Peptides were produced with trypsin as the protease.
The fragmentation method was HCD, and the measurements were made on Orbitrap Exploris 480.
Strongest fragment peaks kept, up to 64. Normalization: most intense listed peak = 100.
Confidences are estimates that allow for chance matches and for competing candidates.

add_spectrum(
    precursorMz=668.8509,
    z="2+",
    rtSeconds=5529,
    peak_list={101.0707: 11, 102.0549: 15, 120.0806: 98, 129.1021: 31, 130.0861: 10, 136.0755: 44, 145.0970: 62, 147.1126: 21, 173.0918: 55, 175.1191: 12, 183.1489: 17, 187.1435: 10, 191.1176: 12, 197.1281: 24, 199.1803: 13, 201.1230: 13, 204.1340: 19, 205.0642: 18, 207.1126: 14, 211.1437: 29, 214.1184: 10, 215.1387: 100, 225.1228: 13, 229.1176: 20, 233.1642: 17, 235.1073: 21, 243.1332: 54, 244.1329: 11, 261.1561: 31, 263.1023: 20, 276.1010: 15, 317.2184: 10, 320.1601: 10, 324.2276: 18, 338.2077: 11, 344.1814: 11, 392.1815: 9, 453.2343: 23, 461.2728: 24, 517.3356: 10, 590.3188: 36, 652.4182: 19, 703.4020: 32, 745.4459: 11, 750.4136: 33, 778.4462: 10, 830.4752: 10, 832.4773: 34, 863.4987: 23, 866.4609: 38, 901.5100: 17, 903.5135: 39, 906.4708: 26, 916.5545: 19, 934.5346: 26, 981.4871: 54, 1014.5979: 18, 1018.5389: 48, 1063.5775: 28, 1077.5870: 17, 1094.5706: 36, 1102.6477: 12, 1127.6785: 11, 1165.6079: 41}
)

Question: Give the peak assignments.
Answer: 147.11 [y1 +K], 261.16 [y2 +N], 461.27 [y4 +SI], 590.32 [y5 +E], 703.40 [y6 +I], 866.46 [y7 +Y], 981.49 [y8 +D], 1094.57 [y9 +L], 243.13 [b2 +EL], 129.10 [y1-H2O], 130.09 [y1-NH3], 244.13 [y2-NH3], 225.12 [b2-H2O], 338.21 [b3-H2O], 453.23 [b4-H2O], 102.05 [a1], 215.14 [a2], 392.18 [int. LDY], 136.08 [Y immonium]

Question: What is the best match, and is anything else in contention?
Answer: ELLDYIESINK (0.99)

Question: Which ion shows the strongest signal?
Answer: The signal at m/z 215.1387 is annotated a2: the first 2 residues (EL), charge 1+, minus CO.

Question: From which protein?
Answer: Probable GTP-binding protein EngB (engB, A0A139LGN4, Bacteroides intestinalis), residues 186 to 196.

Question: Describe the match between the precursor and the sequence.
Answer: We calculate m/z 668.8534, so the error is -3.7 ppm.